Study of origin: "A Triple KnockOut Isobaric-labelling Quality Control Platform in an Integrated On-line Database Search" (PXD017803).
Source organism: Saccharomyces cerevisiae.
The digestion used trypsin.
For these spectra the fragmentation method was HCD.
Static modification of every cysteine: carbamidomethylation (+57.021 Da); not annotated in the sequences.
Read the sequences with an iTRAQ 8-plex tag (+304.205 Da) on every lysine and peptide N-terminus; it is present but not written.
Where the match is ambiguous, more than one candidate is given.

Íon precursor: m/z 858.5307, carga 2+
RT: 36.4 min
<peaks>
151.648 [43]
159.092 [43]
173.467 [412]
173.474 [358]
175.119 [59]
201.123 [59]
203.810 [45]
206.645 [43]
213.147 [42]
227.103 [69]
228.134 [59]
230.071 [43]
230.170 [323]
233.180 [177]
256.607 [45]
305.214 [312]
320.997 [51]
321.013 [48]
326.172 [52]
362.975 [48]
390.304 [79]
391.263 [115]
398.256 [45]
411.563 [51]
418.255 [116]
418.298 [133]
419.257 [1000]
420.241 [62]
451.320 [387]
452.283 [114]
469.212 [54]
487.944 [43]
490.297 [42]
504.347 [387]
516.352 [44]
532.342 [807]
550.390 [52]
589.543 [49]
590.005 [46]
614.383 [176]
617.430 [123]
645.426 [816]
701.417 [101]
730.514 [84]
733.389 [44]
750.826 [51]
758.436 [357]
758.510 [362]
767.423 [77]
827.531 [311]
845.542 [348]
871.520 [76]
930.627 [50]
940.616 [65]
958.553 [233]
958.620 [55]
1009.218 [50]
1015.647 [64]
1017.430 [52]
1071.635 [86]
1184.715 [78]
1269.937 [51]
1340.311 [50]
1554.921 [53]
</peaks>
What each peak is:
451.320 y1
614.383 y2
701.417 y3
758.436 y4
871.520 y5
958.553 y6
1071.635 y7
1184.715 y8
419.257 b1
532.342 b2
645.426 b3
758.510 b4
845.542 b5
958.620 b6
1015.647 b7
827.531 b5-H2O
940.616 b6-H2O
391.263 a1
504.347 a2
617.430 a3
730.514 a4
930.627 a6
201.123 LS internal
305.214 cleaved tag
Top candidate: NILLSIGSYK
Assignment confidence: 99%
Alternatives: none
Mods: only the fixed ones
Precursor mass error: +1.5 ppm
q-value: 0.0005
Taxon: Saccharomyces cerevisiae
Precursor neutral mass: 1715.047 Da
Order taken from the database: none